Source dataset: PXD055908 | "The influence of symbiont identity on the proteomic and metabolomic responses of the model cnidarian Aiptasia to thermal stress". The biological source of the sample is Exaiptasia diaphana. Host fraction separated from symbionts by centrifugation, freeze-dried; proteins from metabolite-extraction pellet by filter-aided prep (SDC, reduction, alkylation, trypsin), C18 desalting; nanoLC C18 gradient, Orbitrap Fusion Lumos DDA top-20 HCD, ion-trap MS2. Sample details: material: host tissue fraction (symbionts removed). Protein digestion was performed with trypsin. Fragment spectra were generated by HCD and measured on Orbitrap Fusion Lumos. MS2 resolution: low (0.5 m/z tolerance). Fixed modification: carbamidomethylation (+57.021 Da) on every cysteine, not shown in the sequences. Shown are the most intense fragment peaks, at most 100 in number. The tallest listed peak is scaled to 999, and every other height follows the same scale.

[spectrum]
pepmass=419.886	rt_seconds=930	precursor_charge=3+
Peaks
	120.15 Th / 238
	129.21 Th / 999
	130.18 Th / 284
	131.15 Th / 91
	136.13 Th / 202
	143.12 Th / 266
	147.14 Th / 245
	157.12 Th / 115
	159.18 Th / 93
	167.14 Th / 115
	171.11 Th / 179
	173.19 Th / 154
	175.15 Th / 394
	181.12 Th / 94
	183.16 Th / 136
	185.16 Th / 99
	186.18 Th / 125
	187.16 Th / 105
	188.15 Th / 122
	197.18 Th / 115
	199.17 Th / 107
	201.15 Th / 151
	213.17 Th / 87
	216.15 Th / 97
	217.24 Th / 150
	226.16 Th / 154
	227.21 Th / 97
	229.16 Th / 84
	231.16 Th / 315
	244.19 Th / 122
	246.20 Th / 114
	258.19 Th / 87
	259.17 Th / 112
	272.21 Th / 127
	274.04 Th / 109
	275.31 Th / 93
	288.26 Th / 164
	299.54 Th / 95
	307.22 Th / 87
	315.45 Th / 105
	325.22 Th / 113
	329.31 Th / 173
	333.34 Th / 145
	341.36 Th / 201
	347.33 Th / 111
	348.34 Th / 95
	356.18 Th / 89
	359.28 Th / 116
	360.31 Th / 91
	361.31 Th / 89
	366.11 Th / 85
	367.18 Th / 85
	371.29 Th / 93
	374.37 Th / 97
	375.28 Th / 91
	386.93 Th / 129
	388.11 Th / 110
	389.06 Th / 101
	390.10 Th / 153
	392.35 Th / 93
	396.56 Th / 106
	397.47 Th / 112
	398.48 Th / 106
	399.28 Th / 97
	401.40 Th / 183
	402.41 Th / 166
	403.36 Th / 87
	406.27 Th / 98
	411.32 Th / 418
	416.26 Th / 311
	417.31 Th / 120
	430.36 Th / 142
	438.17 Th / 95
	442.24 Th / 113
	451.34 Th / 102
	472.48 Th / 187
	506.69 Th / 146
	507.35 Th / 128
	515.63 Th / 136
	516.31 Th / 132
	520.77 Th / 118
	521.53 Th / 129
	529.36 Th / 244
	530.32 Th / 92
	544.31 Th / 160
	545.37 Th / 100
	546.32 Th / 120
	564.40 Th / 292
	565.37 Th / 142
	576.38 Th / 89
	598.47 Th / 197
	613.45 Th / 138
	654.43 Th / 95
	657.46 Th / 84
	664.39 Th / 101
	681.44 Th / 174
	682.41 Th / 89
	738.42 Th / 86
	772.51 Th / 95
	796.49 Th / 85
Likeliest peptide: GAVEEDKISGPR (confidence 99%)
Formula: C52H88N16O20
Calculated mass: 1256.6361 Da
Intensity explained: 20%
Backbone bonds with an ion: 8 of 11
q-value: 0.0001
Precursor neutral mass: 1256.636 Da
Matched peaks: {"b2": 129.21, "y1": 175.15, "y4": 416.26, "y5": 529.36, "y3 or y6++": 329.31, "y7++": 386.93, "y2": 272.21, "y4 isotope": 417.31, "y8++": 451.34, "y7": 772.51, "y5 isotope": 530.32, "y6": 657.46}